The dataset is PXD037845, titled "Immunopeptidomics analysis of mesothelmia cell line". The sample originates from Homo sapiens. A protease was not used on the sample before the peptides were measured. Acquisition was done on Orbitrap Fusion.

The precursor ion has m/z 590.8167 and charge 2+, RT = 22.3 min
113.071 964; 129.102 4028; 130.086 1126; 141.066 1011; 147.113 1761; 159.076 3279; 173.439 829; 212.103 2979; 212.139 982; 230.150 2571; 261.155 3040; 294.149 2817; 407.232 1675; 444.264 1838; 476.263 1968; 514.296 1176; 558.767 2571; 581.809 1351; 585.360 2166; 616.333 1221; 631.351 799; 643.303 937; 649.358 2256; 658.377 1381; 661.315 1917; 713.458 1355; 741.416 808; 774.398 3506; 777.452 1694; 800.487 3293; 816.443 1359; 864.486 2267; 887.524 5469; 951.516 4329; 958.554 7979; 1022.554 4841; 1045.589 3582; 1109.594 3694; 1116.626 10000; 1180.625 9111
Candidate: ASASSKELLM[+15.9949]K [99%]
Calculated mass: 1179.6169 Da
Mass error: +1.6 ppm
Explained intensity: 78%
Cleavages seen: 10 of 10
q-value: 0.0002
From protein: Elongation factor Ts, mitochondrial (TSFM, P43897)
Order not fixed by the main ion series: none
Peak identities:
129.10 → y1-H2O
130.09 → y1-NH3
141.07 → b2-H2O
147.11 → y1
159.08 → b2
212.10 → b3-H2O
230.15 → y2-CH4SO
294.15 → y2
407.23 → y3
444.26 → y8-CH4SO++
476.26 → y8++
581.81 → p-H2O++
585.36 → y5-CH4SO
631.35 → y5-H2O
643.30 → b7-H2O
649.36 → y5
661.32 → b7
713.46 → y6-CH4SO
774.40 → b8
777.45 → y6
800.49 → y7-CH4SO
864.49 → y7
887.52 → y8-CH4SO
951.52 → y8
958.55 → y9-CH4SO
1022.55 → y9
1045.59 → y10-CH4SO
1109.59 → y10
1180.63 → p